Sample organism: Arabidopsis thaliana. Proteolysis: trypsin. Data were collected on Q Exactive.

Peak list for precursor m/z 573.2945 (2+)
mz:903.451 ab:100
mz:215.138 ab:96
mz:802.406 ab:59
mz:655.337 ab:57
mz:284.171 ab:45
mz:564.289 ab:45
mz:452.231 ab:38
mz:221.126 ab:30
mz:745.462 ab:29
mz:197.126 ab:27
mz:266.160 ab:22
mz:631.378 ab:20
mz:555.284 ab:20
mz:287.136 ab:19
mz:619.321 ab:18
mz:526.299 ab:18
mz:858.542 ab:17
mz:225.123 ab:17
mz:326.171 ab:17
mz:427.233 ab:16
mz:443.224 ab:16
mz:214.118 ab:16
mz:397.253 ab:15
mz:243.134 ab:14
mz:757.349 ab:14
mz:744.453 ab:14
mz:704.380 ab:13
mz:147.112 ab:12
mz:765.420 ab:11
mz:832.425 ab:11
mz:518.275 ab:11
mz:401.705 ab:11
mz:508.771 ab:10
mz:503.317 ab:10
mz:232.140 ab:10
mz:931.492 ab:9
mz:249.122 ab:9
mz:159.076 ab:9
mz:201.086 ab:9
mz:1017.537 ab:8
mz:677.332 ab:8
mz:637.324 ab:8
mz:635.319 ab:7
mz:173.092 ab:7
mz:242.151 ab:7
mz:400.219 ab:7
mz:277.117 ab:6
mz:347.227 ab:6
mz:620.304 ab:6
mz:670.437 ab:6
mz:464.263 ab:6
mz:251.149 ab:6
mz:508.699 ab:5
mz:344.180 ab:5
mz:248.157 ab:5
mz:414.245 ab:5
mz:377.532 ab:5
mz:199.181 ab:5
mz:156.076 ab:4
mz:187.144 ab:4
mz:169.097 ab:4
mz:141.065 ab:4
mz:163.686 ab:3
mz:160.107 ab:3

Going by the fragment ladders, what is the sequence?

For the precursor at m/z 573.2945 in charge state 2+, the neutral mass is 1144.574 Da.

y ions read from the C-terminal end; the starting point is water plus a proton (19.018):
y1 147.112: +128.094 = K
y2 284.171: +137.059 = H
y3 397.253: +113.082 = L/I
y4 526.299: +129.046 = E
y5 655.337: +129.038 = E
y6 802.406: +147.069 = F
y7 903.451: +101.045 = T
Last y ion to whole peptide (MH+): 242.13 = a gap (could be E + L/I, or K + N, in either order)

The b-ion series, read from the N-terminus, with a start of 1.007 (one proton):
b2 243.134: +242.127 = a gap (could be E + L/I, or K + N, in either order)
b3 344.180: +101.046 = T

Sequence with mass gaps: (242.127 Da)TFEELHK. Read L as L or I.

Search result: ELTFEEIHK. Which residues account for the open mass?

EL accounts for the 242.127 gap (calc. 242.127).
Calculated mass 1144.576 Da; observed 1144.574 Da.

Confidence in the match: secure
Peak labels: y7+ = 903.45, a2+ = 215.14, y6+ = 802.41, y5+ = 655.34, y2+ = 284.17, precursor-H2O++ = 564.29, y7++ = 452.23, int(TF-CO) = 221.13, y2-H2O+ = 266.16, y4+ = 526.30, b2-H2O+ = 225.12, b3-H2O+ = 326.17, y7-H2O++ = 443.22, y3+ = 397.25, b2+ = 243.13, y1+ = 147.11, y6++ = 401.71, y8++ = 508.77, int(TF) = 249.12, y5-H2O+ = 637.32, int(FE) = 277.12, int(IH) = 251.15, b3+ = 344.18
Probable co-eluting peptide: TGQLIQGVVTK/2 at m/z 572.34, with b2+ = 159.08, y2+ = 248.16, b3+ = 287.14, y3+ = 347.23, b4+ = 400.22, y5+ = 503.32, y6+ = 631.38